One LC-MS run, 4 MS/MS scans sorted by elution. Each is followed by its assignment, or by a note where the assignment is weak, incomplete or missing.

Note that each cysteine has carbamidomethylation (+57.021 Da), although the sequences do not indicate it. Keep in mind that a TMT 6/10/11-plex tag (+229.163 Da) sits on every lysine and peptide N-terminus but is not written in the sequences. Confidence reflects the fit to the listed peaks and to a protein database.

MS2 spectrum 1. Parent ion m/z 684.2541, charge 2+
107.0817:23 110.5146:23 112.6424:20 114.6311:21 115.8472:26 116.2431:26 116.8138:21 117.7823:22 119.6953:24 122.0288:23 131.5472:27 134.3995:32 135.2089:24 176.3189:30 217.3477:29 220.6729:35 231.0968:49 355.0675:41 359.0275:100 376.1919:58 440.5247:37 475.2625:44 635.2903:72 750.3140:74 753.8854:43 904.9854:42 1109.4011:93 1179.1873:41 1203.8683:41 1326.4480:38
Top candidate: unassigned
Measured neutral mass: 1366.494 Da

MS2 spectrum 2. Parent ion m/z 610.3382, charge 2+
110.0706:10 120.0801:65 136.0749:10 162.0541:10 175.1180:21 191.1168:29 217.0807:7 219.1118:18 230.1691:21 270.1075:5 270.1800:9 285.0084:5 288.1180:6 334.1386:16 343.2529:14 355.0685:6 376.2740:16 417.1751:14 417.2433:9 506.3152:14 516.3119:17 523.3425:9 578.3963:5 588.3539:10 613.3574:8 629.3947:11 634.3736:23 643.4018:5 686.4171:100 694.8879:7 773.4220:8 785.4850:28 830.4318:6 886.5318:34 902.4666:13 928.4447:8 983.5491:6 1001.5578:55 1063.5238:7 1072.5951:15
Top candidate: no reliable match
Measured neutral mass: 1218.662 Da

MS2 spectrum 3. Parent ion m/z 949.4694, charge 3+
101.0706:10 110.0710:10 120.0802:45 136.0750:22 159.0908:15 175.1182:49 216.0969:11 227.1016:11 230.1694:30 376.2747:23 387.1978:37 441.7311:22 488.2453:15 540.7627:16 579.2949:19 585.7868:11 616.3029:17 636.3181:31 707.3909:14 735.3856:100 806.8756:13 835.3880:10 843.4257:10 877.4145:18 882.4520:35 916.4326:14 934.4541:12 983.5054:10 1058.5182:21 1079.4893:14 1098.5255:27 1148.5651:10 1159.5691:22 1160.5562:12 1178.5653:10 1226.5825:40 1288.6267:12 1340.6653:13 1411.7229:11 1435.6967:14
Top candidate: no confident match
Measured neutral mass: 2845.386 Da

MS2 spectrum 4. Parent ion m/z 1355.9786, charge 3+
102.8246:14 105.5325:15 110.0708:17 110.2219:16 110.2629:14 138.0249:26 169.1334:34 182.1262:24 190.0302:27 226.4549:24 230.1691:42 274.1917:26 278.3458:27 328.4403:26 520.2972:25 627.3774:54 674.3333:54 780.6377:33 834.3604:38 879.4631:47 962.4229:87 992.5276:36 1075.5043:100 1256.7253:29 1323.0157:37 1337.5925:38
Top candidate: unidentified
Measured neutral mass: 4064.914 Da

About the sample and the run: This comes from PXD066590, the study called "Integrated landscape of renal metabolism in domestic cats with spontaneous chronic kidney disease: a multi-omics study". Organism(s): Felis catus. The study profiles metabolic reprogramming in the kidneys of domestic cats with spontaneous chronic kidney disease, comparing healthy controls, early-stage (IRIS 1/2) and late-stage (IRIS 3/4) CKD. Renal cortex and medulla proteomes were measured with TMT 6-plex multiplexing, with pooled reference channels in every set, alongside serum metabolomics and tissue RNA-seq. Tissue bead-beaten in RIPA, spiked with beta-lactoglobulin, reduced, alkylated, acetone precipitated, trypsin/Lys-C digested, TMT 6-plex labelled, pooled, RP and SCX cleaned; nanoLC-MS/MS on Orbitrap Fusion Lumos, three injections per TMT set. Sample conditions: material: kidney cortex. Digested with trypsin. The mass spectrometer used for acquisition was Orbitrap Fusion Lumos.